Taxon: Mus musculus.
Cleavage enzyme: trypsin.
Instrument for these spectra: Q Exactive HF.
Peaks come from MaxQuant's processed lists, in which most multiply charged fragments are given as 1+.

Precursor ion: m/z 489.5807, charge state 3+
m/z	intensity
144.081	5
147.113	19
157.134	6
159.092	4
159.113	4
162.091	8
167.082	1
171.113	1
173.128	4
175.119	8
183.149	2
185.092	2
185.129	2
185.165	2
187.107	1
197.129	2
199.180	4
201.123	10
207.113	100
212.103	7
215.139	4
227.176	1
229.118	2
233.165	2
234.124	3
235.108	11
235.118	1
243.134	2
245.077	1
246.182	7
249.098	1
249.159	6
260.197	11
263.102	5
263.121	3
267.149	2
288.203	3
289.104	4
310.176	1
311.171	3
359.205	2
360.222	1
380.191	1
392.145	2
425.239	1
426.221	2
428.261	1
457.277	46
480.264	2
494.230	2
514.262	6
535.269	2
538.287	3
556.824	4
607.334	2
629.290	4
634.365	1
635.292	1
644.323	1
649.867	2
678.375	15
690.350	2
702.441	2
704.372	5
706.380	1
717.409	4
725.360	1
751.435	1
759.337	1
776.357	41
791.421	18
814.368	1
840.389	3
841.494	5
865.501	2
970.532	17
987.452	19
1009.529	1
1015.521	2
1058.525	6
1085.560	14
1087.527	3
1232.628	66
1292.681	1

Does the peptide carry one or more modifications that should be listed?
Modifications to report: none.

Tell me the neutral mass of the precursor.
1465.720 Da, found by subtracting 1.00728 from the m/z and multiplying the difference by 3.

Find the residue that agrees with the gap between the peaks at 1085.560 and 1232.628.
For a gap of 147.068, the match is phenylalanine (F), with residue mass 147.068.

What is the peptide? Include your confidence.
SFFDELRDPNVK
Certainty: secure

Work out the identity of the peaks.
147.113 → y_1+
246.182 → y_2+
360.222 → y_3+
457.277 → y_4+
841.494 → y_7+
970.532 → y_8+
1085.560 → y_9+
1232.628 → y_10+
690.350 → y_11++
235.108 → b_2+
207.113 → a_2+
212.103 → int. PN
215.139 → int. EL-CO
243.134 → int. EL
245.077 → int. DE
263.102 → int. FD
311.171 → int. PNV
392.145 → int. FDE
514.262 → int. DELR